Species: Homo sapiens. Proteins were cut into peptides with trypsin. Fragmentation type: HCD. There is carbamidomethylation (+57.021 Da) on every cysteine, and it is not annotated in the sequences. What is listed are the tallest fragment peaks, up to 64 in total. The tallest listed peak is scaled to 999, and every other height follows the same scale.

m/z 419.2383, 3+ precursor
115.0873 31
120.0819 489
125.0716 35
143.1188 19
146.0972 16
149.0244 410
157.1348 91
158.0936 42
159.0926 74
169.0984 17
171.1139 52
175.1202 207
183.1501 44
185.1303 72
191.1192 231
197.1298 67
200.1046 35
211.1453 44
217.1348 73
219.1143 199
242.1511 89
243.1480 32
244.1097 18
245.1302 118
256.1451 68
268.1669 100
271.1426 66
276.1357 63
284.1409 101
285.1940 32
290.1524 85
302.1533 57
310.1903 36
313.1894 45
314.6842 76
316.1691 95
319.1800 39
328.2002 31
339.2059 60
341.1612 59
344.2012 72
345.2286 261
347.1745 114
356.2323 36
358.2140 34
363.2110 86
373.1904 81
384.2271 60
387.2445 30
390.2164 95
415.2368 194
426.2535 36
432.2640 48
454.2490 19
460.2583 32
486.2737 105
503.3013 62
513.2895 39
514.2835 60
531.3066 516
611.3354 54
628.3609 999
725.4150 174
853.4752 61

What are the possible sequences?
FAALGAPPWGLR
Reliability: 99%
Could also be: none

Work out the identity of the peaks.
| m/z | ion |
|---|---|
| 628.3609 | y5 |
| 531.3066 | y4 |
| 120.0819 | Imm-F |
| 345.2286 | y3 |
| 191.1192 | a2 |
| 175.1202 | y1 |
| 219.1143 | b2 |
| 725.4150 | y6 |
| 284.1409 | internal-PW |
| 390.2164 | y7-NH3++ |
| 157.1348 | internal-AL-CO |
| 242.1511 | internal-ALG |
| 363.2110 | y6++ |
| 290.1524 | b3 |
| 314.6842 | y5++ |
| 159.0926 | Imm-W |
| 185.1303 | internal-AL |
| 256.1451 | internal-PW-CO |
| 853.4752 | y8 |
| 339.2059 | internal-LGAP |
| 514.2835 | y4-NH3 |
| 341.1612 | internal-PWG |
| 611.3354 | y5-NH3 |
| 171.1139 | internal-LG |
| 432.2640 | a5 |
| 313.1894 | internal-AALG |
| 158.0936 | y1-NH3 |
| 513.2895 | b6-H2O |
| 460.2583 | b5 |
| 328.2002 | y3-NH3 |
| 454.2490 | internal-PWGL |
| 143.1188 | internal-LG-CO |
| 244.1097 | internal-WG |
| 169.0984 | internal-AP |